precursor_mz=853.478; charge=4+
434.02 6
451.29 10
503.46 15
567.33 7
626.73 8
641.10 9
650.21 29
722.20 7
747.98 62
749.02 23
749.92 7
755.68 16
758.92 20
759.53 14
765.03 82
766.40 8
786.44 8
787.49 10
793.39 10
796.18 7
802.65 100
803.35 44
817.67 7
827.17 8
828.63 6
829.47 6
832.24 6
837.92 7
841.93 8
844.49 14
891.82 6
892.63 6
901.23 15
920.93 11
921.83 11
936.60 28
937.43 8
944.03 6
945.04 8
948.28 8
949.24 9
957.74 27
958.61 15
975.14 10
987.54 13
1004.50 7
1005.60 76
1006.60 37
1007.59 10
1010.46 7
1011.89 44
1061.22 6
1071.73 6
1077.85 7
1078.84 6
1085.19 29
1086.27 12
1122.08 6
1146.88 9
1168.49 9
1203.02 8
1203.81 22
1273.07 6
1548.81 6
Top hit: [TMTpro]-EK[TMTpro]PGIFYQQTLPGSHIPEEAQK[TMTpro] picked at isotope +1 (uncertain); else [TMTpro]-EK[TMTpro]PGIFYQQ[Deamidated]TLPGSHIPEEAQK[TMTpro] (uncertain)
Observed mass: 3409.883 Da (M+1 peak)
Fragment assignments, assuming the first: 451.29 y_1 | 650.21 y_3 | 1005.60 y_6 | 503.46 y_6++ | 1273.07 y_20++ | 567.33 b_5++ | 641.10 b_6++ | 786.44 b_8++ | 901.23 b_10++ | 957.74 b_11++ | 1146.88 b_15++ | 765.03 b_15+++ | 802.65 b_16+++ | 920.93 b_19+++ | 975.14 y_15-H2O++ | 987.54 y_6-H2O or b_21+++ | 1006.60 y_6 iso1

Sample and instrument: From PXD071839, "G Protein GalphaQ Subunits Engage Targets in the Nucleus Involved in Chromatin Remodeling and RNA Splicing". Sample from Homo sapiens. Sample conditions: strain: HEK293A; material: cells; extract: streptavidin pulldown of biotinylated proteins; multiplexed conditions: Galphaq(Q209L)-TurboID, Galphaq(wild type)-TurboID, TurboID-CaaX control. Enzyme used for proteolysis: trypsin. Instrument = Orbitrap Fusion; fragmentation = CID. Fragment m/z values are accurate only to about 0.5.